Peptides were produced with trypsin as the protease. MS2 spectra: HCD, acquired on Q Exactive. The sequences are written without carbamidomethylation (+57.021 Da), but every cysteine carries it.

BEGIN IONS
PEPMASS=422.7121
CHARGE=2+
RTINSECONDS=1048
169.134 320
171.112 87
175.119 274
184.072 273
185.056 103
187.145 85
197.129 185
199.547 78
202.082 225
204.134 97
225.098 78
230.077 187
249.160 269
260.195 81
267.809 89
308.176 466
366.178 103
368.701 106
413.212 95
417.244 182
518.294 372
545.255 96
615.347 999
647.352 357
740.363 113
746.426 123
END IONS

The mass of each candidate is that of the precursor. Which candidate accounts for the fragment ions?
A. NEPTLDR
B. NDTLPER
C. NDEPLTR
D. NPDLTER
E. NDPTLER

Option E: NDPTLER. Matched b and y ions by option: 1 for A, 4 for B, 4 for C, 2 for D and 6 for E.

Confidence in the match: near certain, 98%
Peak annotations: 175.119 -> y1; 202.082 -> a2; 230.077 -> b2; 308.176 -> y5++; 417.244 -> y3; 518.294 -> y4; 615.347 -> y5